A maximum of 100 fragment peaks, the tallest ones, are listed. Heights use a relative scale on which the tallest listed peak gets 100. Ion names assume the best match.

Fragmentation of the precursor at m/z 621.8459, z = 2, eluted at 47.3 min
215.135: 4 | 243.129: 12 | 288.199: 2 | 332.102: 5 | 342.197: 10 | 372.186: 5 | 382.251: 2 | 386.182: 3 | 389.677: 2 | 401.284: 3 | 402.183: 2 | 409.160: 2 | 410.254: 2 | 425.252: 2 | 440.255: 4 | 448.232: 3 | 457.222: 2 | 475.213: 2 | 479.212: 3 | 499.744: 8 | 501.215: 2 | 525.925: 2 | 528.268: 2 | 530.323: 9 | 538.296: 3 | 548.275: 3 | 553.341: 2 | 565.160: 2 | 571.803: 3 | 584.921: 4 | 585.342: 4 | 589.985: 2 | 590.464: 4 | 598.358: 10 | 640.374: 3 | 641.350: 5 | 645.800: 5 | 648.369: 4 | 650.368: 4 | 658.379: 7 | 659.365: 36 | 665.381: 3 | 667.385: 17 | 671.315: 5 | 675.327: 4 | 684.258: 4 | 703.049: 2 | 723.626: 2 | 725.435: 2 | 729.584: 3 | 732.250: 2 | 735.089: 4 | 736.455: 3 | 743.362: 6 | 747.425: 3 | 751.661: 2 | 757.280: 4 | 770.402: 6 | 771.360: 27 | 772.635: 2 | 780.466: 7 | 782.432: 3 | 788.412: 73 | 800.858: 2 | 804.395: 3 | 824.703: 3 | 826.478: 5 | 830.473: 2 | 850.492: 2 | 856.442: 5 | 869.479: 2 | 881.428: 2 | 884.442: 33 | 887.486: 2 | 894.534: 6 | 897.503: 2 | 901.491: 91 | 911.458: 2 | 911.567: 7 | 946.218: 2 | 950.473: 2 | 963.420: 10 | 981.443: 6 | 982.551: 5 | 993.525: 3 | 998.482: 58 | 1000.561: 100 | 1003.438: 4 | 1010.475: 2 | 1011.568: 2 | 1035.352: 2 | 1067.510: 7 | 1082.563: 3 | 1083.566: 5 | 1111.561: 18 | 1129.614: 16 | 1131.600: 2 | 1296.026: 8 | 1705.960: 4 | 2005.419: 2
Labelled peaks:
y2+ +RL 288.199
y3+ +L 401.284
y4+ +E 530.323
y5+ +E 659.365
y6+ +E 788.412
y7+ +L 901.491
y8+ +V 1000.561
y9+ +E 1129.614
b2+ +IE 243.129
b3+ +V 342.197
b9+ 1111.561
y5-H2O+ 641.350
y6-H2O+ 770.402
y6-NH3+ 771.360
y6-NH3++ 386.182
y7-NH3+ 884.442
y8-H2O+ 982.551
a2+ 215.135
internal-LEEE 501.215
internal-EELR 528.268
ID: IEVLEEELRL (firm)
Molecular formula: C55H95N13O19 | Theoretical neutral mass: 1241.6867 Da | Error: -7.6 ppm | Bond coverage: 9 of 9 | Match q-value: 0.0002 | From protein: Desmoplakin (DSP, P15924)

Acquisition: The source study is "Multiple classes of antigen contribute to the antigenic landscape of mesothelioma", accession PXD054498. Biological source: Homo sapiens. Sample details: material: pleural effusion cells; clinical group: epithelioid malignant pleural mesothelioma; extract: HLA class I peptides (W6/32 immunoprecipitation). Peptides analyzed as is, no protease digest. The instrument was Bruker Daltonics timsTOF series.